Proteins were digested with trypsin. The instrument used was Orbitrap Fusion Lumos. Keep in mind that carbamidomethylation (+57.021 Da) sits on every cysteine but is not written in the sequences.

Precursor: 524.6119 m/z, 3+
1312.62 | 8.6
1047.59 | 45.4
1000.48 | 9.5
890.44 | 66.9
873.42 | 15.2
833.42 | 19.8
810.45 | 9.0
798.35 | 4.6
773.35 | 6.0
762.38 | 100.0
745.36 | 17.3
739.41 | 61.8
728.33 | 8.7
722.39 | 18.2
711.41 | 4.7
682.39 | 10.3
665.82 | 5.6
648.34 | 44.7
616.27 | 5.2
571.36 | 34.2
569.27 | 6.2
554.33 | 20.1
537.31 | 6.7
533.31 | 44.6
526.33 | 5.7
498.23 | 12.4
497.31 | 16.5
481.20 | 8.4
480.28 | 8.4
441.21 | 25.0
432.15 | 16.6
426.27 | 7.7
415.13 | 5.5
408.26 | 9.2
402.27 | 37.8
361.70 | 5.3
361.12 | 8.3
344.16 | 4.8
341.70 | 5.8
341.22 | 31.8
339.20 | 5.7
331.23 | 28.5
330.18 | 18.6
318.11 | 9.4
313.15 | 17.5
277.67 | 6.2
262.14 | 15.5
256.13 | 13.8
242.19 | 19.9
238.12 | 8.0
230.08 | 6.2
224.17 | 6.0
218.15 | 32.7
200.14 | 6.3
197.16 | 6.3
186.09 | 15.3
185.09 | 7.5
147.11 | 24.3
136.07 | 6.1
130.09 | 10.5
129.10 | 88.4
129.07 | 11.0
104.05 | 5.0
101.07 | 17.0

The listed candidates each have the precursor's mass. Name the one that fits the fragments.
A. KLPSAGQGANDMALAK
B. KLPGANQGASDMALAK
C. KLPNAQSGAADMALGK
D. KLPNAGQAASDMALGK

Choice A (KLPSAGQGANDMALAK). How many b and y ions does each candidate match? 19 for A, 8 for B, 5 for C and 3 for D.

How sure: 99%
Fragment matches:
y1: 147.11
y2: 218.15
y3: 331.23
y4: 402.27
y5: 533.31
y6: 648.34
y7: 762.38
y8: 833.42
y9: 890.44
y14++: 665.82
b2: 242.19
b4: 426.27
b5: 497.31
b6: 554.33
b6++: 277.67
b7: 682.39
b7++: 341.70
b8: 739.41
b9: 810.45
y1-H2O: 129.10
y1-NH3: 130.09
y2-H2O: 200.14
y7-NH3: 745.36
y9-NH3: 873.42
y10-H2O: 1000.48
y14-H2O: 1312.62
b2-H2O: 224.17
b4-H2O: 408.26
b5-NH3: 480.28
b6-NH3: 537.31
b8-NH3: 722.39
b8-NH3++: 361.70
a6: 526.33
a8: 711.41
int AG: 129.07
int PS: 185.09
int GQ: 186.09
int ND: 230.08
int PSA-H2O: 238.12
int PSA: 256.13
int PSAG: 313.15
int DMA: 318.11
int SAGQ: 344.16
int NDM: 361.12
int ANDM: 432.15
int PSAGQ: 441.21
int PSAGQG: 498.23
Q immonium: 101.07
M immonium: 104.05